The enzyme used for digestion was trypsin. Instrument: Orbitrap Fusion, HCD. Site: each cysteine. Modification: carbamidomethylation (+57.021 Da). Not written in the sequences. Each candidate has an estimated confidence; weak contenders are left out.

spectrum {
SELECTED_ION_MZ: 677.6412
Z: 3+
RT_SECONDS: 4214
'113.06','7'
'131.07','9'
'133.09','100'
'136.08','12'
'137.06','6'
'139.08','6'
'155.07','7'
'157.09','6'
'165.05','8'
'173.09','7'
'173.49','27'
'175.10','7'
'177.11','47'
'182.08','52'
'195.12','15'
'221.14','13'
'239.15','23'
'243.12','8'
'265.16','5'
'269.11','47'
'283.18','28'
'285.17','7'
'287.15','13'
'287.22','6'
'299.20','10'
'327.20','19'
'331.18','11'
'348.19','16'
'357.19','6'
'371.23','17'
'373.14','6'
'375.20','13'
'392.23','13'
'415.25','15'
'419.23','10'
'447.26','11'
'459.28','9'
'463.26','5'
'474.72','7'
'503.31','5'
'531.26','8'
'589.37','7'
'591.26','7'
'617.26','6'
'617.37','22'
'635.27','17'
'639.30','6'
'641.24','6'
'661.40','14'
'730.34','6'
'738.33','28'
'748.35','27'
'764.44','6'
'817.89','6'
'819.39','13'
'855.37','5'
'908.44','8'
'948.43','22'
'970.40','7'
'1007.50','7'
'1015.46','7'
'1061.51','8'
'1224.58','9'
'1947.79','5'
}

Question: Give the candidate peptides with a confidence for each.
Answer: TAFDEAIAELDTLNEESY (99%)

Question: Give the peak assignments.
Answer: 182.08 = y1, 269.11 = y2, 641.24 = y5, 855.37 = y7, 970.40 = y8, 173.09 = b2, 635.27 = b6, 748.35 = b7, 819.39 = b8, 948.43 = b9, 1061.51 = b10, 617.26 = b6-H2O, 730.34 = b7-H2O, 373.14 = internal NEE, 136.08 = immonium Y

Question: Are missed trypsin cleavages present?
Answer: The peptide contains none.

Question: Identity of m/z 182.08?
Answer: m/z 182.08 = y1; the last residue (Y), charge 1+.